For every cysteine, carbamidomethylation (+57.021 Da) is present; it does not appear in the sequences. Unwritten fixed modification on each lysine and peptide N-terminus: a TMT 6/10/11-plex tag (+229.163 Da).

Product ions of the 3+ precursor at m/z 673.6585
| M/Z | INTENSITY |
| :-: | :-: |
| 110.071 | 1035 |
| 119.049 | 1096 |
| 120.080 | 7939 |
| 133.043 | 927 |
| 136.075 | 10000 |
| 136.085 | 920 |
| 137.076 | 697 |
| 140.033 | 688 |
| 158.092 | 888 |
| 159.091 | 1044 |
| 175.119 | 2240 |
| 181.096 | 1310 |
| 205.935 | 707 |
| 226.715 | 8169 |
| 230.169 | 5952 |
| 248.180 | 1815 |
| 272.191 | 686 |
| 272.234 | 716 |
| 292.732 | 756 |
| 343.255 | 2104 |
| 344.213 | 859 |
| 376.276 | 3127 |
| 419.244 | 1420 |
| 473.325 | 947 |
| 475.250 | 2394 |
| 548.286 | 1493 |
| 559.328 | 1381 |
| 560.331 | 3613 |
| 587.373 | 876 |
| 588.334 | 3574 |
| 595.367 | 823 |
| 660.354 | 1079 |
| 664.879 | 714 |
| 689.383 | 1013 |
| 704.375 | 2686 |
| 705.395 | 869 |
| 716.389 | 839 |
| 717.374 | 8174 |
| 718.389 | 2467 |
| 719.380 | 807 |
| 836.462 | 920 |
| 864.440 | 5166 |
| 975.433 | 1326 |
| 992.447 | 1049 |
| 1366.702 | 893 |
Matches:
- NMLEFYQCGVEMIR [very strong]
Modified residues: only the fixed ones; Formula: C85[13C]4H140N21[15N]O25S3; Monoisotopic mass: 2017.9627 Da; Precursor error: -4.5 ppm; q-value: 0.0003; Order not shown by the fragments: Q7-C8, G9-V10, M12-I13
Peak assignments: 175.12 y1, 419.24 y3, 548.29 y4, 704.38 y6, 992.45 y8, 344.21 b1, 475.25 b2, 588.33 b3, 717.37 b4, 864.44 b5, 158.09 y1-NH3, 975.43 y8-NH3, 560.33 a3, 689.38 a4, 836.46 a5, 120.08 Imm-F, 133.04 Imm-C(cam), 136.08 Imm-Y, 230.17 whole tag, 137.08 Imm-Y M+1, 718.39 b4 M+1

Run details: The analysed material came from Arabidopsis thaliana. Sample conditions: material: whole seedlings. Peptides were generated by digestion with trypsin. Acquisition details: instrument Q Exactive, fragmentation HCD.